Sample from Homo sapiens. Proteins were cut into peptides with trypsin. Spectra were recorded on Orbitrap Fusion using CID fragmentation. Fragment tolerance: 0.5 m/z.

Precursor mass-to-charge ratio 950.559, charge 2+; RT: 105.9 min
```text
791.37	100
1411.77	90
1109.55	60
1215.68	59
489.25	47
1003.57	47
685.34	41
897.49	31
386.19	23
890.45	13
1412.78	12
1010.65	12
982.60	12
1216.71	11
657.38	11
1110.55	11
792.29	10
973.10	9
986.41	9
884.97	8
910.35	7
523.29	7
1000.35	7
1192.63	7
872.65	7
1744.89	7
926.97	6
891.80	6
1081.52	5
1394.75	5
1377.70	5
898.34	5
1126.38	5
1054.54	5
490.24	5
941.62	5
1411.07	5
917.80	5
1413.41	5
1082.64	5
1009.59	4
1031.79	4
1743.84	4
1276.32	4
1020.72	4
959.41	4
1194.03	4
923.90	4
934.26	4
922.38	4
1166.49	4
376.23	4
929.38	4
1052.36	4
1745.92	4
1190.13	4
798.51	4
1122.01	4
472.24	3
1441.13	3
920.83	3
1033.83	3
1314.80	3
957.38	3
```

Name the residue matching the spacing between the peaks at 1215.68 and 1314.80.
Between the peaks lies a gap of 99.12, matching valine (V), for which the residue mass is 99.07.

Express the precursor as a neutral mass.
(m/z − 1.00728) × 2 = 1899.103 Da.

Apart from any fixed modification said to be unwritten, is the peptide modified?
Yes, list a TMT 6/10/11-plex tag on K2 and a TMT 6/10/11-plex tag on K13.

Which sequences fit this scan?
1) MK[+229.1629]PVPDLVPGNFK[+229.1629] (99%)

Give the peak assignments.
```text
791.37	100 [y(5)]
1411.77	90 [y(11)]
1109.55	60 [b(8)]
1215.68	59 [y(9)]
489.25	47 [b(2)]
1003.57	47 [y(7)]
685.34	41 [b(4)]
897.49	31 [b(6)]
386.19	23 [none]
890.45	13 [y(6)]
1412.78	12 [y(11) iso1]
1010.65	12 [b(7)]
982.60	12 [a(7)]
1216.71	11 [y(9) iso1]
657.38	11 [a(4)]
1110.55	11 [b(8) iso1]
792.29	10 [y(5) iso1]
973.10	9 [none]
986.41	9 [none]
884.97	8 [y(12)^2]
910.35	7 [none]
523.29	7 [y(2)]
1000.35	7 [none]
1192.63	7 [none]
872.65	7 [none]
1744.89	7 [none]
926.97	6 [none]
891.80	6 [none]
1081.52	5 [none]
1394.75	5 [y(11)-NH3]
1377.70	5 [b(11)]
898.34	5 [b(6) iso1]
1126.38	5 [none]
1054.54	5 [none]
490.24	5 [b(2) iso1]
941.62	5 [precursor-H2O^2]
1411.07	5 [none]
917.80	5 [none]
1413.41	5 [none]
1082.64	5 [none]
1009.59	4 [none]
1031.79	4 [none]
1743.84	4 [none]
1276.32	4 [none]
1020.72	4 [none]
959.41	4 [none]
1194.03	4 [none]
923.90	4 [none]
934.26	4 [none]
922.38	4 [none]
1166.49	4 [none]
376.23	4 [y(1)]
929.38	4 [none]
1052.36	4 [none]
1745.92	4 [none]
1190.13	4 [none]
798.51	4 [none]
1122.01	4 [none]
472.24	3 [b(2)-NH3]
1441.13	3 [none]
920.83	3 [none]
1033.83	3 [none]
1314.80	3 [y(10)]
957.38	3 [none]
```

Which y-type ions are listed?
y1, y2, y5, y6, y7, y9, y10, y11 and y12.

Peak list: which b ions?
b2, b4, b6, b7, b8 and b11.

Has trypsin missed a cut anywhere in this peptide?
No missed sites.